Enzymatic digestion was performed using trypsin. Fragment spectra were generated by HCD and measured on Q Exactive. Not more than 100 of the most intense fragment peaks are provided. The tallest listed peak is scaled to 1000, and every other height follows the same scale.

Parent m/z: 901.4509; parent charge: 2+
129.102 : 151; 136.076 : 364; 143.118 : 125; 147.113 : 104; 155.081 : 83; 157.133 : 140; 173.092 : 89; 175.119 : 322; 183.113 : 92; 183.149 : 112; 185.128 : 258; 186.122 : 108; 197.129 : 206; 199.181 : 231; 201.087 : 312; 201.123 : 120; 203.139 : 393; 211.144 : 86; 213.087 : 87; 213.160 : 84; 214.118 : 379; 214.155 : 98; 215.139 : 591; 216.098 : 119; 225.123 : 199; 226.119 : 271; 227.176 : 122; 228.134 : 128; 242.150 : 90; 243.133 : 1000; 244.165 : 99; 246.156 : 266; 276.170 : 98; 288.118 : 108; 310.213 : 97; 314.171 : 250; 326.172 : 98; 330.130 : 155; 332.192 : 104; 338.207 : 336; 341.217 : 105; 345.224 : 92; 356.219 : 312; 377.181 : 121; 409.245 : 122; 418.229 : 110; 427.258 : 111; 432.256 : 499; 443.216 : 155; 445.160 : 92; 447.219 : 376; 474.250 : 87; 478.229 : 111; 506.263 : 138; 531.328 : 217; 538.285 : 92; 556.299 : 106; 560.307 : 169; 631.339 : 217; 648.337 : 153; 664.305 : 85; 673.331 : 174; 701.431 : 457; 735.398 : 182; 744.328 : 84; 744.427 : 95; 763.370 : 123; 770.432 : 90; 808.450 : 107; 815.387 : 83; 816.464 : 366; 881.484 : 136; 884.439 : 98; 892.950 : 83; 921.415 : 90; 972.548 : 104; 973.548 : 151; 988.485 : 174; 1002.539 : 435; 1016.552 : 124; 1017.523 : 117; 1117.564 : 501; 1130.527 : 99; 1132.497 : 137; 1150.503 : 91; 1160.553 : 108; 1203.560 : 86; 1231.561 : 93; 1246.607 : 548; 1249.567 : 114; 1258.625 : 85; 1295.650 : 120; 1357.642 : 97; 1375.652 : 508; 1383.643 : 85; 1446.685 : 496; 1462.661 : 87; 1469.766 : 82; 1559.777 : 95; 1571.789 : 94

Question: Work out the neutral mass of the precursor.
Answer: From (m/z − 1.00728) × 2 we get 1800.887 Da.

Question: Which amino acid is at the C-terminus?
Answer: Arginine, written R.

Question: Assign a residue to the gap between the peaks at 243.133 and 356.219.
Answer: The residue mass of leucine or isoleucine (L/I) is 113.084, which matches the gap of 113.086.

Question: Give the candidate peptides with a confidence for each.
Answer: ELLAEEDWDGLVSVAR (0.99)

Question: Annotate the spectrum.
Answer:
mz,ion
175.12,y1
246.16,y2
345.22,y3
432.26,y4
531.33,y5
701.43,y7
816.46,y8
1002.54,y9
1117.56,y10
1246.61,y11
1375.65,y12
1446.69,y13
1559.78,y14
243.13,b2
356.22,b3
427.26,b4
556.30,b5
1357.64,y12-H2O
225.12,b2-H2O
338.21,b3-H2O
409.25,b4-H2O
538.29,b5-H2O
215.14,a2
157.13,LA-CO internal
173.09,AE-CO internal
185.13,LA internal
199.18,LL-CO internal
201.09,AE internal
213.16,LV internal
227.18,LL internal
314.17,LAE internal
330.13,AEE internal
443.22,LAEE internal
445.16,AEED internal

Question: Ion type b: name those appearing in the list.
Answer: b2, b3, b4 and b5.

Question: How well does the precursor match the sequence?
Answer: The calculated m/z equals 901.4520; accordingly, the error equals -1.2 ppm.

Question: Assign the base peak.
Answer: For m/z 243.133, the assignment is b2: the first 2 residues (EL), charge 1+.

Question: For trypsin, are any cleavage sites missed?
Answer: No missed sites.